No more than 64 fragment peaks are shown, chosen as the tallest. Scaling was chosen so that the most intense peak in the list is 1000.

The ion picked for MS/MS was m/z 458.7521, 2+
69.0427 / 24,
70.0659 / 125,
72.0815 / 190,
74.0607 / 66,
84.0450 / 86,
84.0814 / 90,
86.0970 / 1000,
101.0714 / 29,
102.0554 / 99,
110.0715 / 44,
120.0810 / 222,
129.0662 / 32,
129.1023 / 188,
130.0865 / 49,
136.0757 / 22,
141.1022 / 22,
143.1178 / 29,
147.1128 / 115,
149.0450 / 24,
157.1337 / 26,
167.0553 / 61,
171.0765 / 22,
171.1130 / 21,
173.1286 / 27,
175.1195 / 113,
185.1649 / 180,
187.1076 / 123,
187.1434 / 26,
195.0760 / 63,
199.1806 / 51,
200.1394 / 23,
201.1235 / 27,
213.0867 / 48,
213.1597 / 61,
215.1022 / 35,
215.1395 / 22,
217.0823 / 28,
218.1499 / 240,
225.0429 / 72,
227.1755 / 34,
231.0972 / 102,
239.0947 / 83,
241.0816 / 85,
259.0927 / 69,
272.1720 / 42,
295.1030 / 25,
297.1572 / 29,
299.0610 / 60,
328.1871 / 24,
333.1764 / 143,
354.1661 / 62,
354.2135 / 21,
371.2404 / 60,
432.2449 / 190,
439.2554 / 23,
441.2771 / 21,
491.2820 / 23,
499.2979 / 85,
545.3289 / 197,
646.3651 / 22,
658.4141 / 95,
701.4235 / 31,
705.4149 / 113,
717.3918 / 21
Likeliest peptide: EELLVDAK, 0.99
Modifications: none | Formula: C40H69N9O15 | Calculated mass: 915.4913 Da | Mass error: -1.8 ppm | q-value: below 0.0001
Assigned peaks: [(72.0815, "imm V"), (84.0450, "imm E-18"), (84.0814, "imm K-17"), (86.0970, "imm L/I"), (102.0554, "a1"), (129.1023, "y1-18"), (130.0865, "y1-17"), (147.1128, "y1"), (185.1649, "internal-LV-28"), (187.1076, "internal-VD-28"), (199.1806, "internal-LL-28"), (200.1394, "y2-18"), (201.1235, "y2-17"), (213.1597, "internal-LV"), (215.1022, "internal-VD"), (218.1499, "y2"), (227.1755, "internal-LL"), (231.0972, "a2"), (241.0816, "b2-18"), (259.0927, "b2"), (328.1871, "internal-LVD"), (333.1764, "y3"), (354.1661, "b3-18"), (432.2449, "y4"), (545.3289, "y5"), (658.4141, "y6")]

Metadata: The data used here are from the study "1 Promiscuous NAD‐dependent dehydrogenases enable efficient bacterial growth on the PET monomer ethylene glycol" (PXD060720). In terms of species, the sample is from Paracoccus denitrificans SD1. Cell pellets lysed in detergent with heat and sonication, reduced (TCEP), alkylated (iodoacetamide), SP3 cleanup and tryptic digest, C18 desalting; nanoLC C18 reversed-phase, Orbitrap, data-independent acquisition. Experimental condition: material: cells. Cleaved with trypsin. How were the spectra acquired? On Orbitrap Exploris 480, using HCD.